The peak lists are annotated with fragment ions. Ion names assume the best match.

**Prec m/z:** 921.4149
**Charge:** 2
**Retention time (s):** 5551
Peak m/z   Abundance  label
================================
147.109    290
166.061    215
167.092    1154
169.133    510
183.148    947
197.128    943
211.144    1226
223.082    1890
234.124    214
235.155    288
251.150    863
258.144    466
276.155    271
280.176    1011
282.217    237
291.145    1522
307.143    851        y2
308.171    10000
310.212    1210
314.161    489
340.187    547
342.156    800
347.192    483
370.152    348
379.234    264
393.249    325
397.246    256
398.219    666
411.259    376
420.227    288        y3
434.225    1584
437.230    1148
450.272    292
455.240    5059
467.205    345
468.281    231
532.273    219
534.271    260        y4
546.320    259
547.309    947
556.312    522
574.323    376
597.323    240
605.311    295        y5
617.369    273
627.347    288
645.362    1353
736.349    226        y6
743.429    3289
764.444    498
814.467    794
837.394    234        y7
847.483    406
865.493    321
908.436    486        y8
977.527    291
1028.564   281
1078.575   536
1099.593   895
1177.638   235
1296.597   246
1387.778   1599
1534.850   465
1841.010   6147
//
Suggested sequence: GDYPLEC[Carbamidomethyl]VATMANIC[Carbamidomethyl]K
Probability correct: 90%
Close rivals: nothing close
Modifications: carbamidomethylation on C7 and carbamidomethylation on C15
Share of listed intensity explained: 4%
Bonds covered: 7 of 15
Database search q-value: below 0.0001
Measured neutral mass: 1840.815 Da
Order taken from the database: G1-V8, C15-K16

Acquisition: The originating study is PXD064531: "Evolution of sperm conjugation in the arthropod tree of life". The sample: organism: Cuerna striata; material: spermatostyles (pooled from several males); extract: SDS-PAGE gel slice, in-gel tryptic digest; fraction: gel slice 2. enzyme=trypsin. Recorded on Orbitrap Fusion Lumos.